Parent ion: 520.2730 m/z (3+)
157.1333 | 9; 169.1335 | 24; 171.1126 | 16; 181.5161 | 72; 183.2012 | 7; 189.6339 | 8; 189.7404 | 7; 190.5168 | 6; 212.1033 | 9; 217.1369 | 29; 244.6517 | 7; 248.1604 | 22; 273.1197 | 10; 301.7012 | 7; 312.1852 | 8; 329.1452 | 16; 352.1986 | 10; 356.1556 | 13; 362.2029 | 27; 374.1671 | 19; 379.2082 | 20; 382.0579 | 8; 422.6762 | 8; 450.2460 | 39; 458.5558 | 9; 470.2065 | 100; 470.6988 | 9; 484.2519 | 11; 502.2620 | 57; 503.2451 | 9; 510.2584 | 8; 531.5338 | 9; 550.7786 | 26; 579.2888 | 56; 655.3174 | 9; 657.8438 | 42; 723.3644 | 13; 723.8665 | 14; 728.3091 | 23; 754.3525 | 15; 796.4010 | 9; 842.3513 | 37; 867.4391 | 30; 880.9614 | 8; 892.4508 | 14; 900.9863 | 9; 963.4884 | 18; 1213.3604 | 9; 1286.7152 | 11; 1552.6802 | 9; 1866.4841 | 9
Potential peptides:
- LMTLHAEAIEAFGR, 99%
Formula: C69H111N19O20S
Calculated monoisotopic mass: 1557.7973 Da
Mass error: -0.1 ppm
Explained intensity: 33%
Protein match: Exportin-5 C-terminal domain-containing protein (CHLRE_10g420400v5, A0A2K3D946)
Species: Chlamydomonas reinhardtii
Order taken from the database: T3-L4, F12-R14
Assigned peaks: 217.14 a2+, 352.20 int TLH, 379.21 y3+, 450.25 y4+, 550.78 y10++, 579.29 y5+, 657.84 y12++, 723.36 y13++, 723.87 y13++ isotope, 796.40 b7+, 867.44 b8+, 892.45 y8+, 963.49 y9+

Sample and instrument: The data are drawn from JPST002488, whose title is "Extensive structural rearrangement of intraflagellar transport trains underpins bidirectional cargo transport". Taxonomy: Chlamydomonas reinhardtii. Sample conditions: strain: CC-4422 (dhc1b-3, mt+); genotype: dhc1b-3 temperature-sensitive dynein-2 heavy chain mutant; material: cilia; treatment: 34 °C for 10 hours, in situ DSSO cross-linking; medium: Tris-acetate-phosphate (TAP); extract: DSSO cross-linked peptides, size exclusion chromatography fraction; fraction: SEC C4. The protease used was trypsin. The data come from Orbitrap Eclipse.